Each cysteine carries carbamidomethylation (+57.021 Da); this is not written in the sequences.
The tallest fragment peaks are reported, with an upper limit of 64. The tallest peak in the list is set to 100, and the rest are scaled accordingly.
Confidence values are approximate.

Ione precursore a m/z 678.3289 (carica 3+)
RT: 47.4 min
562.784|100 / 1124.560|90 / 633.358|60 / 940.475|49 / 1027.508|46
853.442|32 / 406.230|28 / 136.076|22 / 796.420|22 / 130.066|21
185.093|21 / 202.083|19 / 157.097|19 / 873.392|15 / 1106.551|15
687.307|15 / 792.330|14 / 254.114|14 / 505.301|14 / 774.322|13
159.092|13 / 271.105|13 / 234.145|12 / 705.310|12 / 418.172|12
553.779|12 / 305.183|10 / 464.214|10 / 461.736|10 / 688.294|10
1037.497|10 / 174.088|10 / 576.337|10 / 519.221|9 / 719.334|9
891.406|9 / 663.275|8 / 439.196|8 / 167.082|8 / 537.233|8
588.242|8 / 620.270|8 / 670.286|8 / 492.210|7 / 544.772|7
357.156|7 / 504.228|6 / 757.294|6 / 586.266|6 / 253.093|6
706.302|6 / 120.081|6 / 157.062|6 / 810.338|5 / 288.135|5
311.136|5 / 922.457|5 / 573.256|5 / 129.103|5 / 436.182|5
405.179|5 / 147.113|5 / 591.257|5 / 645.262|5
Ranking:
* NSSFTWSVPSSGYGAVTASK | 99%
Modified residues: none | Calculated monoisotopic mass: 2031.9538 Da | Protein match: Smoothelin-like protein 2 (SMTNL2, Q2TAL5) | Location: 246-265 | Protein's organism: Homo sapiens | Measured neutral mass: 2031.965 Da | Order not shown by the fragments: N1-S2, S3-F4, W6-S7
What each peak is:
147.113 y1 +K
234.145 y2 +S
305.183 y3 +A
406.230 y4 +T
505.301 y5 +V
576.337 y6 +A
633.358 y7 +G
796.420 y8 +Y
853.442 y9 +G
940.475 y10 +S
1027.508 y11 +S
1124.560 y12 +P
562.784 y12^2
202.083 b2 +NS
436.182 b4 +SF
537.233 b5 +T
810.338 b7 +WS
129.103 y1-H2O
922.457 y10-H2O
461.736 y10-H2O^2
1106.551 y12-H2O
553.779 y12-H2O^2
271.105 b3-H2O
418.172 b4-H2O
519.221 b5-H2O
792.330 b7-H2O
891.406 b8-H2O
174.088 a2
157.097 int PS-CO
167.082 int PS-H2O
185.093 int PS
288.135 int TW
492.210 int PSSGY
120.081 immonium F
136.076 immonium Y
159.092 immonium W

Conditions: Derived from Homo sapiens. The digest was prepared with trypsin. The fragments were produced by HCD.